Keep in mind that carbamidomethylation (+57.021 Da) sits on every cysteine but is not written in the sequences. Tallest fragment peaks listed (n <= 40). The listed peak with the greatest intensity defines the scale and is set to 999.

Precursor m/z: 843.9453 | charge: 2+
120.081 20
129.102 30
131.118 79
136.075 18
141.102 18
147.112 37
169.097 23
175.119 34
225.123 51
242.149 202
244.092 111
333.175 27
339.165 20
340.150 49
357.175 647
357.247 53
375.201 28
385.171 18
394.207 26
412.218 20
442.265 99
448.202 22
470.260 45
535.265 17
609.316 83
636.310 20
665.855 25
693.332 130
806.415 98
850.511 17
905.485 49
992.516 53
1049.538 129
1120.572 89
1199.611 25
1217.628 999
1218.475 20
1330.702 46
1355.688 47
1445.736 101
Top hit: LQDLPAGSVIGTCSLR
Certainty: high, 99%
PTMs: only the fixed ones
Calculated mass: 1685.8771 Da
Share of listed intensity explained: 88%
Observed mass: 1685.876 Da
Identified fragments:
y1+	175.119
y4+	535.265
y5+	636.310
y6+	693.332
y7+	806.415
y8+	905.485
y9+	992.516
y10+	1049.538
y11+	1120.572
y12+	1217.628
y12++	609.316
y13+	1330.702
y13++	665.855
y14+	1445.736
b2+	242.149
b3+	357.175
b4+	470.260
y12-H2O+	1199.611
b2-NH3+	225.123
b3-H2O+	339.165
b3-NH3+	340.150
a4+	442.265
internal PA-CO	141.102
internal PA	169.097
internal QD	244.092
internal PAGSV	412.218

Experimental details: Sample: Actinia fragacea. The sample: material: nematocysts; extract: SDT buffer protein extract, trypsin digest. Proteolysis was carried out with trypsin. The experiment used Q Exactive HF as its mass spectrometer.